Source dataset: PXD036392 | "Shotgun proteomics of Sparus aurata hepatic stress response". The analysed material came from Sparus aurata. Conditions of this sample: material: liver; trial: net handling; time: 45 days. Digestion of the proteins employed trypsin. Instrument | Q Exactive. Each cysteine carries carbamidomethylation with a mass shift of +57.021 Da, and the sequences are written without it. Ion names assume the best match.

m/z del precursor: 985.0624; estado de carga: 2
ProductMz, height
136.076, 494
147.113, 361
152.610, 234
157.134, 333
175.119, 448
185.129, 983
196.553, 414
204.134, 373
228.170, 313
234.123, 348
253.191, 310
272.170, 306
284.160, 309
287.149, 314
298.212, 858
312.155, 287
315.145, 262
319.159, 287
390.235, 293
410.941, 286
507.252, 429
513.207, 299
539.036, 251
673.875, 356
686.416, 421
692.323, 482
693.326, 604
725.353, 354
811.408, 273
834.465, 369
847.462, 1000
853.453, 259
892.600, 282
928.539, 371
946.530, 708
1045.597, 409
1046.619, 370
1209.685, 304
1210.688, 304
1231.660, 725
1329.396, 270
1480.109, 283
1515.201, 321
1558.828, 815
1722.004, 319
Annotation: 147.11 y1, 390.24 y4, 834.47 y8, 1046.62 y10, 1209.69 y11, 673.88 y12(2+), 1558.83 y14, 185.13 b2, 298.21 b3, 228.17 y2-H2O, 157.13 a2, 513.21 int(PDHY), 136.08 imm. Y, 1210.69 y11 iso1
Leading candidate: ALLLPDHYLVTVMLSGVK [very strong, 99%]
Modifications: none; Chemical formula: C92H153N21O24S; Calculated monoisotopic mass: 1968.1118 Da; Precursor mass error: -0.8 ppm; Intensity explained: 35%; Organism: Sparus aurata